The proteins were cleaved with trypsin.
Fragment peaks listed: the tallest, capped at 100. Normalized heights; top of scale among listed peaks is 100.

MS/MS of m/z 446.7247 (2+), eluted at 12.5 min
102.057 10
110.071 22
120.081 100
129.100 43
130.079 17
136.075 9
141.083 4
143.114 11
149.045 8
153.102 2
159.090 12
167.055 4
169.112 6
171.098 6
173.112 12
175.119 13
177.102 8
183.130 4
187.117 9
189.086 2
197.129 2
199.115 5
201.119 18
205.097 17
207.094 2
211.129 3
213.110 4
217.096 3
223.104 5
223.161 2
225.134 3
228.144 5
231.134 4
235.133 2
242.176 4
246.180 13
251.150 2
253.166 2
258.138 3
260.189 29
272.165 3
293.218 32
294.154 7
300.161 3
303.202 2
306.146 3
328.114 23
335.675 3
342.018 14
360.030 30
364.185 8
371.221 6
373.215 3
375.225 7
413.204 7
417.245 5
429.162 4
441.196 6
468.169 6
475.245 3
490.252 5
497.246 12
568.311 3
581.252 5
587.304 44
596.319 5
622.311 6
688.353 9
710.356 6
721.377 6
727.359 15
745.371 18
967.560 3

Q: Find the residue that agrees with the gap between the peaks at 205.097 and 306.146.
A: It works out to 101.049, which fits threonine (T) (residue mass 101.048).

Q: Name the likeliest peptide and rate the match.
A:
* FGTPDDLK [0.99]

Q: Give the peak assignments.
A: 375.225 [y3], 490.252 [y4], 587.304 [y5], 294.154 [y5++], 688.353 [y6], 745.371 [y7], 205.097 [b2], 306.146 [b3], 335.675 [y6-H2O++], 727.359 [y7-H2O], 364.185 [y7-H2O++], 177.102 [a2], 328.114 [internal PDD], 429.162 [internal TPDD], 441.196 [internal PDDL], 120.081 [immonium F]
Likely also present: ARPDGVNVINVGK/3 at m/z 446.92, with 228.144 [b2], 303.202 [y3], 417.245 [y4], 497.246 [b5], 596.319 [b6], 710.356 [b7]